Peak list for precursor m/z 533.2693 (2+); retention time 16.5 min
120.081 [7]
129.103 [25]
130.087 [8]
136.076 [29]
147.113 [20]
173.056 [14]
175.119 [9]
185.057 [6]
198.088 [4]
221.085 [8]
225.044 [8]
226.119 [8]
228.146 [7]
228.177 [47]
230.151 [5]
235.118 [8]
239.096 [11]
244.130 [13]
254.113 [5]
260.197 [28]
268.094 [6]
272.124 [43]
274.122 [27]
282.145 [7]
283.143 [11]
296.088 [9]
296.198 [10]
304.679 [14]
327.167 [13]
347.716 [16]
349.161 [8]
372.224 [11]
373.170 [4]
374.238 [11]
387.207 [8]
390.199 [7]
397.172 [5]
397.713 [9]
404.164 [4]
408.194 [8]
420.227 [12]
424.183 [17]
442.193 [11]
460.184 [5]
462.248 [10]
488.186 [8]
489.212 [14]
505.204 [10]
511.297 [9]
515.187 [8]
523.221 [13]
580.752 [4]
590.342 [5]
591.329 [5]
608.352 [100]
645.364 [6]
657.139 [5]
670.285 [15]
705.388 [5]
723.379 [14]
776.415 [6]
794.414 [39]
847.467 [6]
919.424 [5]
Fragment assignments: y5 at 608.352, b3 at 272.124, y7 at 794.414, y2 at 260.197, y1-H2O at 129.103, y1 at 147.113, y5++ at 304.679, b2 at 173.056, y6 at 723.379, a3 at 244.130, y3 at 374.238, PHNL internal at 462.248, y4 at 511.297, y7++ at 397.713, y1-NH3 at 130.087, PHN internal at 349.161, PH internal at 235.118, b9 at 919.424, y5-NH3 at 591.329, b3-H2O at 254.113
Peptide: DGVADPHNLK (confidence 99%)
Elemental formula: C45H72N14O16
Theoretical neutral mass: 1064.5251 Da
Mass error: -1.0 ppm
Backbone bonds with an ion: 8 of 9
Protein: Fumarylacetoacetate hydrolase domain containing 2A (FAHD2A, A0A5F5PJB5)
Neutral mass: 1064.524 Da
Stretches of unproven order: D1-G2

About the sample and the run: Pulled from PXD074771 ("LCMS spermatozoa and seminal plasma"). Species sampled: Equus caballus. Sample conditions: material: spermatozoa (semen pellet). Digestion: trypsin. Mass spectrometer: Q Exactive HF. Fragmentation method: HCD.